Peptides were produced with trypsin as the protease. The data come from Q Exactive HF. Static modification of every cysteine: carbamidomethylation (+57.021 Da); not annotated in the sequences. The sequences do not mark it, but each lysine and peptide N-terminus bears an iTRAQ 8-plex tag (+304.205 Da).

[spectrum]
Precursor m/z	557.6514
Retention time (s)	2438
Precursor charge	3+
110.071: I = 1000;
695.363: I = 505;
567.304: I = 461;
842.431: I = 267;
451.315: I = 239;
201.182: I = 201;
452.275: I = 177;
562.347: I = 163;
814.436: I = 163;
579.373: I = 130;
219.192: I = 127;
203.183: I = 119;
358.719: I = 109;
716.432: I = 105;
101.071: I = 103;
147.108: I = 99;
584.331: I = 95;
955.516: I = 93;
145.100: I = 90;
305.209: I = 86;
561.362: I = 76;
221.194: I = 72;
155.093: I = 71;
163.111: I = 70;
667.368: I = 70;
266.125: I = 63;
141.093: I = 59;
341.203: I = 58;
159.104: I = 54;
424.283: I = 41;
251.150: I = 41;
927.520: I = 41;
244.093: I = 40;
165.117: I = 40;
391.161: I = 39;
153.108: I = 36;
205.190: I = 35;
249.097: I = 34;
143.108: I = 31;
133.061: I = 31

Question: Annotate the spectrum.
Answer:
| m/z | ion |
|---|---|
| 101.071 | immonium Q |
| 110.071 | immonium H |
| 244.093 | DQ internal |
| 251.150 | LH internal |
| 266.125 | HQ internal |
| 305.209 | cleaved tag |
| 358.719 | y3++ |
| 391.161 | DQF internal |
| 424.283 | a1 |
| 451.315 | y1 |
| 452.275 | b1 |
| 561.362 | y2-H2O |
| 562.347 | y2-NH3 |
| 567.304 | b2 |
| 579.373 | y2 |
| 667.368 | a3 |
| 695.363 | b3 |
| 716.432 | y3 |
| 814.436 | a4 |
| 842.431 | b4 |
| 927.520 | a5 |
| 955.516 | b5 |

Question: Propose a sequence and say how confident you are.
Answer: FDQFLHQK
Match probability: 99%